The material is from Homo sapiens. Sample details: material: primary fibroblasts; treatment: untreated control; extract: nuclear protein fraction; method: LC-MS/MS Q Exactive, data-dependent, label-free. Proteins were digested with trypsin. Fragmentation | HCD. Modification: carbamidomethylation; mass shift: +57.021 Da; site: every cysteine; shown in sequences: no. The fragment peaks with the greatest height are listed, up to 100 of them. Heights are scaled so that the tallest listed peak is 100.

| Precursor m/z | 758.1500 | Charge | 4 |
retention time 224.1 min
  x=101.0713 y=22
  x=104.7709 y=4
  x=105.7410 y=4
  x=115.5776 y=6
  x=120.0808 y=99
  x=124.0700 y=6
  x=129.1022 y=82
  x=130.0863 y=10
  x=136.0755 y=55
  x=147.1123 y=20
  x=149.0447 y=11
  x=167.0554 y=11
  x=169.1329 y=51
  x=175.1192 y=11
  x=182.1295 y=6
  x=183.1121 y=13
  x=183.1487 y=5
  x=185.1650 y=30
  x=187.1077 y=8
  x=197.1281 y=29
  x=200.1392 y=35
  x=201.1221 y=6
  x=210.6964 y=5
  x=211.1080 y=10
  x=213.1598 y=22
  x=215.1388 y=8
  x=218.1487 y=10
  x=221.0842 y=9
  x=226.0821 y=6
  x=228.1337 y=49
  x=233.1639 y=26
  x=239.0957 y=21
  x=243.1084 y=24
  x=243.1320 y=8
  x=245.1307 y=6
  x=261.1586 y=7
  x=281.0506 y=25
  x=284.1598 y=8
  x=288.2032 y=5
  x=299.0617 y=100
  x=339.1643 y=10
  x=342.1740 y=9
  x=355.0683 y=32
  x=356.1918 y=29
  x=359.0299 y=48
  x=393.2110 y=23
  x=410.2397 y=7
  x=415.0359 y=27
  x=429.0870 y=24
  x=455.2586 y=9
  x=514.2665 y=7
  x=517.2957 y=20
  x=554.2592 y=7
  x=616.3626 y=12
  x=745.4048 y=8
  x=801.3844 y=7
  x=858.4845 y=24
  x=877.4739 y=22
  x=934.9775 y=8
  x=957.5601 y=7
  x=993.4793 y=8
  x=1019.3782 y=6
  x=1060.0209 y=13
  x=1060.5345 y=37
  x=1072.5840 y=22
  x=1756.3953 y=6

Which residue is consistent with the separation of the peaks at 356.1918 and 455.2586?
For a gap of 99.0668, the match is valine (V), with residue mass 99.0684.

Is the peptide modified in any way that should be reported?
Yes; deamidation on N11.

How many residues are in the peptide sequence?
Residues: 26.

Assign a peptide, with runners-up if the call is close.
1. LNQVIFPVSYN(+0.98)DKFYKDVLEVGELAK 99%

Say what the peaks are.
101.07 is Imm-Q | 120.08 is Imm-F | 129.10 is y_1-H2O | 130.09 is y_1-NH3 | 136.08 is Imm-Y | 147.11 is y_1 | 200.14 is a_2 | 201.12 is y_2-NH3 | 211.11 is b_2-NH3 | 218.15 is y_2 | 228.13 is b_2 | 284.16 is int. PVS | 339.16 is b_3-NH3 | 342.17 is int. NQV | 356.19 is b_3 | 455.26 is b_4 | 517.30 is y_5 | 554.26 is int. DKFY | 616.36 is y_6 | 745.40 is y_7 | 858.48 is y_8 | 877.47 is y_15++ | 934.98 is y_16++ | 957.56 is y_9 | 1060.02 is y_18++ | 1072.58 is y_10

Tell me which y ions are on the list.
y1, y2, y5, y6, y7, y8, y9, y10, y15, y16 and y18.